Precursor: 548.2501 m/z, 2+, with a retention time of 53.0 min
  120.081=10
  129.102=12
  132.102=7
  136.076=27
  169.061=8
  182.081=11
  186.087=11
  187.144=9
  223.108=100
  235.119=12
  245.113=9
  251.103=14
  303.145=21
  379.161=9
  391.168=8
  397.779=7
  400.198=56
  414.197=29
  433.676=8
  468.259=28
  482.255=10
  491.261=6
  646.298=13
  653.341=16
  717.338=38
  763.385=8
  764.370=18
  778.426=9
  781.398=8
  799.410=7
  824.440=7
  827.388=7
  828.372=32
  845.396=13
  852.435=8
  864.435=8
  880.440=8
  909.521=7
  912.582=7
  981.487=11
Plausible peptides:
- SYQAVM[+15.9949]PHF, probability 99%
Modified residues: oxidation on M6
Monoisotopic mass: 1094.4855 Da
Share of listed intensity explained: 58%
Source protein: Uncharacterized protein C11orf96 (C11orf96, Q7Z7L8)
Protein positions: 14-22
Protein's organism: Homo sapiens
Measured neutral mass: 1094.486 Da
Stretches of unproven order: S1-Y2, V5-M6, H8-F9
Matched peaks:
303.145	y2
400.198	y3
646.298	y5
717.338	y6
845.396	y7
251.103	b2
379.161	b3
653.341	y6-CH4SO
781.398	y7-CH4SO
828.372	y7-NH3
223.108	a2
235.119	PH internal
120.081	Imm-F
136.076	Imm-Y

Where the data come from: Source species: Homo sapiens. Sample conditions: extract: HLA-I bound peptides (immunoprecipitation). The analysis was done without digesting the sample with a protease. Spectra from Orbitrap Fusion Lumos, fragmentation method HCD.